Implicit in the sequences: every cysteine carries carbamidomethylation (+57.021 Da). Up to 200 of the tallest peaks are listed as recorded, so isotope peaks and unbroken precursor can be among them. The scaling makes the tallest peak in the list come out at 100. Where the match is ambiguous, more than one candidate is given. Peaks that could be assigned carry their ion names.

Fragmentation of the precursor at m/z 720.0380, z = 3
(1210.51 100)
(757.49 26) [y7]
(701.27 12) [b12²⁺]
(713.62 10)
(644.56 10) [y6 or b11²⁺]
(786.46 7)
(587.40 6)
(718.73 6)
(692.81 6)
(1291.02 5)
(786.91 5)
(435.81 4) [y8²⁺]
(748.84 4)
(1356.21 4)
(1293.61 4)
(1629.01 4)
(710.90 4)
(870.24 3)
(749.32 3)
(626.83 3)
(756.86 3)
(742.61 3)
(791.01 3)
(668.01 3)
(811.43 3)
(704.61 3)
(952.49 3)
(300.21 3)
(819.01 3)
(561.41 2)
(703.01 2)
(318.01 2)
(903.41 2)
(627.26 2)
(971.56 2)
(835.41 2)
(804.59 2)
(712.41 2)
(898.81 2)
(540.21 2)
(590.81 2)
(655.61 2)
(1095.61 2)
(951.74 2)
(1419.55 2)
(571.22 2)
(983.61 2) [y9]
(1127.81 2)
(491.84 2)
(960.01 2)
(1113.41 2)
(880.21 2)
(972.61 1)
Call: KISEECQGENLILGPVEDK
How sure: 0.90
Alternatives: nothing close
PTMs: only the fixed ones | Elemental formula: C91H152N24O34S | Error: +13.8 ppm | Matched intensity: 18% | Backbone bonds with an ion: 3 of 18 | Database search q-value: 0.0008 | Species: Desulfonema magnum | Measured neutral mass: 2157.092 Da | Order not shown by the fragments: K1-N10, L13-K19

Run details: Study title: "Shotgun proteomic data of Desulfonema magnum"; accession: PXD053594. Derived from Desulfonema magnum str. Montpellier. Sample details: material: cells; medium: benzoate; extract: whole-cell lysate, in-solution tryptic digest (shotgun). Digestion protease: trypsin. Acquisition was done on Bruker Daltonics amaZon series. Fragment m/z values are accurate only to about 0.5.